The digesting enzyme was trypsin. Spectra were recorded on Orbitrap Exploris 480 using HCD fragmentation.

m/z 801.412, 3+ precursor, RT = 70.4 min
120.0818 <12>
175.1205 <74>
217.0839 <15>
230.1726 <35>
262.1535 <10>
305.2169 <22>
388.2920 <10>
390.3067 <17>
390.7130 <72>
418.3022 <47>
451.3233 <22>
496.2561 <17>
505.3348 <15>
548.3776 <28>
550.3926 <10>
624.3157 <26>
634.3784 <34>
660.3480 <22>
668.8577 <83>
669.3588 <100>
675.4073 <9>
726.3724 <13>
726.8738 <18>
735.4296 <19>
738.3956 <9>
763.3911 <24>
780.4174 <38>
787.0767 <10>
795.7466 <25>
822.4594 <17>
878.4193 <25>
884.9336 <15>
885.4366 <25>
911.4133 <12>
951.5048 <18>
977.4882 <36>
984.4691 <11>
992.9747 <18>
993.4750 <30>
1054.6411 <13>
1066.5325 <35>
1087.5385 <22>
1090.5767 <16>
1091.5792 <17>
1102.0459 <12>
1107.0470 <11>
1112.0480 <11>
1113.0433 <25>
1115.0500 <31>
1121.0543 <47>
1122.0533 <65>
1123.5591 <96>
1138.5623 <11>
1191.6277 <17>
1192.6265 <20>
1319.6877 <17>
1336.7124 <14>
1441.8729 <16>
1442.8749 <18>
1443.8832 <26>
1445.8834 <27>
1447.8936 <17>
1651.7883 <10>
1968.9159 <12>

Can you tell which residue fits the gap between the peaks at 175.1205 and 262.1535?
The residue matching the gap of 87.0330 is serine (S), residue mass 87.0320.

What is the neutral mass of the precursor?
From (m/z − 1.00728) × 3 we get 2401.214 Da.

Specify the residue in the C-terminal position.
Arginine, i.e. R.

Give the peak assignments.
* 175.1205 = y1 +R
* 262.1535 = y2 +S
* 496.2561 = y4 +SF
* 624.3157 = y5 +Q
* 780.4174 = y6 +R
* 390.7130 = y6 2+
* 1336.7124 = y11
* 668.8577 = y11 2+
* 726.3724 = y12 2+ +D
* 884.9336 = y15 2+ +TSE
* 992.9747 = y17 2+ +SE
* 418.3022 = b1 +(+304.21)-I
* 505.3348 = b2 +S
* 634.3784 = b3 +E
* 735.4296 = b4 +T
* 822.4594 = b5 +S
* 951.5048 = b6 +E
* 1066.5325 = b7 +D
* 763.3911 = y6-NH3
* 878.4193 = y7-NH3
* 977.4882 = y8-NH3
* 1090.5767 = y9-NH3
* 1191.6277 = y10-NH3
* 1319.6877 = y11-NH3
* 660.3480 = y11-NH3 2+
* 984.4691 = y17-NH3 2+
* 390.3067 = a1
* 795.7466 = precursor-NH3 3+
* 217.0839 = SE internal
* 120.0818 = imm(F)
* 305.2169 = tag ion
* 669.3588 = y11 2+ isotope
* 726.8738 = y12 2+ isotope
* 885.4366 = y15 2+ isotope
* 993.4750 = y17 2+ isotope
* 1091.5792 = y9-NH3 isotope
* 1192.6265 = y10-NH3 isotope

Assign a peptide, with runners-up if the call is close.
#1 (+304.21)-ISETSEDQTLVDRQSFSR - 0.90

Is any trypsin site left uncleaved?
The peptide has 1, after R13.

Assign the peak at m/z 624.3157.
m/z 624.3157, ion y5, the last 5 residues (QSFSR), charge 1+.